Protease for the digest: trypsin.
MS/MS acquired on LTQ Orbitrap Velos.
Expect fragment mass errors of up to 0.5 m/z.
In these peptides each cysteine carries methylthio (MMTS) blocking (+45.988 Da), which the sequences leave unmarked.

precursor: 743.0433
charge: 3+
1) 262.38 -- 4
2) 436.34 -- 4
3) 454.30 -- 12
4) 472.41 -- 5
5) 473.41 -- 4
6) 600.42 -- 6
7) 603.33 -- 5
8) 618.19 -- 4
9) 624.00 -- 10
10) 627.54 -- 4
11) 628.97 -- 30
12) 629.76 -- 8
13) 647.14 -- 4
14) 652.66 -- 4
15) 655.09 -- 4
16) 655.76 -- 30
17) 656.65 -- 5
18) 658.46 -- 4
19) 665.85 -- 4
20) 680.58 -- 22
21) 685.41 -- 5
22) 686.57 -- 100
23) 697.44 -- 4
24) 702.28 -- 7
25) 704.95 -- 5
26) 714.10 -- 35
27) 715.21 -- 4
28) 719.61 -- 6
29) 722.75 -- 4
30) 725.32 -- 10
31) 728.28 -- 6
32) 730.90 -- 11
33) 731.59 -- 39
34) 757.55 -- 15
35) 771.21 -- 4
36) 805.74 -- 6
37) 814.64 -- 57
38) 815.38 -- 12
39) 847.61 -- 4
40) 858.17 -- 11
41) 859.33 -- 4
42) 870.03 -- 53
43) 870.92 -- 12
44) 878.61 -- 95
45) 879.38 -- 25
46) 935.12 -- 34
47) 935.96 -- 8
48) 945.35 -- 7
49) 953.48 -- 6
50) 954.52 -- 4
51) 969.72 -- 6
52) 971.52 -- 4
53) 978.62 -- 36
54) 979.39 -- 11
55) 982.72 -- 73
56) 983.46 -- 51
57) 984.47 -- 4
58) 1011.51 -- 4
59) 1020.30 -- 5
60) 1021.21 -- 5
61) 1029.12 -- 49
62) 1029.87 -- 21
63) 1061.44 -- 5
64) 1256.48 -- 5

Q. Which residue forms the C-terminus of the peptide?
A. That is lysine (K).

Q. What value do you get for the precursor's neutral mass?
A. 2226.108 Da, obtained as 3 × (m/z − 1.00728).

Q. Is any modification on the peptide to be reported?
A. Nope.

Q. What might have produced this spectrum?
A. AVTSLQNSGLPDVSGVVCHVAK, probability 99%

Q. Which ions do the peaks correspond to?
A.
y4: 454.30
y12^2: 628.97
y20-H2O^3 or y20-NH3^3: 680.58
y20^3: 686.57
y6: 702.28
y15^2: 757.55
y16^2: 814.64
y8 or b9: 858.17
y17^2: 878.61
y18^2: 935.12
y9: 945.35
y19^2: 978.62
y20^2: 1029.12
y12: 1256.48

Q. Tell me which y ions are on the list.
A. y4, y6, y9, y12, y15, y16, y17, y18, y19 and y20.

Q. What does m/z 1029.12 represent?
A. The peak at m/z 1029.12 is y20^2: the last 20 residues (TSLQNSGLPDVSGVVCHVAK), charge 2+.

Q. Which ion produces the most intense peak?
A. Ion: y20^3. m/z: 686.57. Corresponds to the last 20 residues (TSLQNSGLPDVSGVVCHVAK), charge 3+.